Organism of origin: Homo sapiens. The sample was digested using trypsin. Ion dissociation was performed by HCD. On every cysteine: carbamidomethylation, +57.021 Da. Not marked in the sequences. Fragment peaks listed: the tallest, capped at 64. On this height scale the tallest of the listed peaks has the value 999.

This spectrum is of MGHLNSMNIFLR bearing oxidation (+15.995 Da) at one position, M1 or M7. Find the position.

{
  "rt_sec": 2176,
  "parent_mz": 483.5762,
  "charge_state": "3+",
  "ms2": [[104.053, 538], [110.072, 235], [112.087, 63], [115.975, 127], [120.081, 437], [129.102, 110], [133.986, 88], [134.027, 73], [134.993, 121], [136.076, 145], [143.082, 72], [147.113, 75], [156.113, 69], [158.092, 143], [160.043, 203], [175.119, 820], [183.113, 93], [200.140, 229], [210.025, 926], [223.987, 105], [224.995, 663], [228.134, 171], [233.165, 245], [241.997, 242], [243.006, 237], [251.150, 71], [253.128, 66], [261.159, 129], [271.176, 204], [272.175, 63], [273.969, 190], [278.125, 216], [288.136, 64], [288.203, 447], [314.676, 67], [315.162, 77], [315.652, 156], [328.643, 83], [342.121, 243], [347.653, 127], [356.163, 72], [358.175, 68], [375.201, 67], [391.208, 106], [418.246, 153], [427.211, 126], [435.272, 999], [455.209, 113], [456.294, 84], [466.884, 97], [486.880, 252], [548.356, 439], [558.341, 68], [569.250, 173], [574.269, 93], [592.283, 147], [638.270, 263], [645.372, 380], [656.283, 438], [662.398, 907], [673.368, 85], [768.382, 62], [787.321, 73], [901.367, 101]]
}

Ion evidence (b3 at 342.121, b5 at 569.250 and b6 at 656.283) fits M1, not M7. Site = M1; peptide = M[Oxidation]GHLNSMNIFLR.

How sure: 99%
Ion assignments: y3 435.272 | y5 662.398 | y1 175.119 | immonium M 104.053 | y2 288.203 | y4 548.356 | b6 656.283 | immonium F 120.081 | y5-NH3 645.372 | b6-H2O 638.270 | int. IF-CO 233.165 | b3 342.121 | immonium H 110.072 | int. LN-CO 200.140 | b3-CH4SO 278.125 | y2-NH3 271.176 | b5 569.250 | int. LN 228.134 | y3-NH3 418.246 | b6-CH4SO 592.283 | y1-NH3 158.092 | int. IF 261.159 | a4 427.211 | b4 455.209 | b4-CH4SO 391.208 | b8 901.367 | b6++ 328.643 | b7 787.321 | int. HL 251.150 | int. NIF 375.201 | immonium R-NH3 112.087